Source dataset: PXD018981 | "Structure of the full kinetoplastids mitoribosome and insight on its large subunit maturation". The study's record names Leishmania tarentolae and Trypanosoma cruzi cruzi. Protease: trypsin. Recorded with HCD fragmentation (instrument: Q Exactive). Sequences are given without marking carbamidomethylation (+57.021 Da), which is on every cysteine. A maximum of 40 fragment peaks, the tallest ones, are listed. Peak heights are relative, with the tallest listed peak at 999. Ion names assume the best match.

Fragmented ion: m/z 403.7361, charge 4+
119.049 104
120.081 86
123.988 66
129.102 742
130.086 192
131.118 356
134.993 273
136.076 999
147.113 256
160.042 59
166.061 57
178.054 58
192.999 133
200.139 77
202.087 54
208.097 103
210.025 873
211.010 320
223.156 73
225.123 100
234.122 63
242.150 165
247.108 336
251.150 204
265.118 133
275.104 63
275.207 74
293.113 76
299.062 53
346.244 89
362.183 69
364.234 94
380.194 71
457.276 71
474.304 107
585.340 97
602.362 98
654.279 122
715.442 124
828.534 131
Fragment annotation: 129.102: y1-H2O, 130.086: y1-NH3, 136.076: imm Y, 147.113: y1, 225.123: b2-NH3, 242.150: b2, 275.207: y2, 346.244: y3, 362.183: int ELH-H2O, 364.234: int LHL, 380.194: int ELH, 457.276: y4-NH3, 474.304: y4, 585.340: y5-NH3, 602.362: y5, 715.442: y6, 828.534: y7
Top hit: LQYELHLLQQAKK, 99%
Precursor error: +0.5 ppm
Cleavages seen: 8 of 12
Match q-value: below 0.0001
Taxon: Leishmania tarentolae
Observed mass: 1610.915 Da
Order not shown by the fragments: L1-Q2, Y3-H6